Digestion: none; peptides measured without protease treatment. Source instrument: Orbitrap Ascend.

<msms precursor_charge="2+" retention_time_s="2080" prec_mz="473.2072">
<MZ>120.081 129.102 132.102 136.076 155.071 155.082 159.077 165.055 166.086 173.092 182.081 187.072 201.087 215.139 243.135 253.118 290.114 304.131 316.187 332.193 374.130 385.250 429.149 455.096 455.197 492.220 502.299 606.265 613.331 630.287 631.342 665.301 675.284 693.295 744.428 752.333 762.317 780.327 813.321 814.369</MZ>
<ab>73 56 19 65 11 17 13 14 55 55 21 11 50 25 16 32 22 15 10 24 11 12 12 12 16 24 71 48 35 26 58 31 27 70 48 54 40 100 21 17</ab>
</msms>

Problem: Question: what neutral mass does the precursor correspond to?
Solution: Mass (neutral) 944.400 Da, computed as (m/z − 1.00728) × 2.

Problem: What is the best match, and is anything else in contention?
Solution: {"RYGDGGSSF": 0.98}

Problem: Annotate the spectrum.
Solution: 120.081 is F immonium, 136.076 is Y immonium, 166.086 is y1+, 253.118 is y2+, 492.220 is b4+, 606.265 is b6+, 665.301 is a7+, 675.284 is b7-H2O+, 693.295 is b7+, 752.333 is a8+, 762.317 is b8-H2O+, 780.327 is b8+

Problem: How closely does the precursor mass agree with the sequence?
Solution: The deviation from the calculated m/z of 473.2067 is +1.1 ppm.

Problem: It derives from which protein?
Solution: Heterogeneous nuclear ribonucleoprotein H2 (HNRNPH2, P55795), residues 275 to 283.

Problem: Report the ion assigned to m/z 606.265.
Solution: m/z 606.265 is b6+: the first 6 residues (RYGDGG), charge 1+.

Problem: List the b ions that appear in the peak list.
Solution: b4, b6, b7 and b8.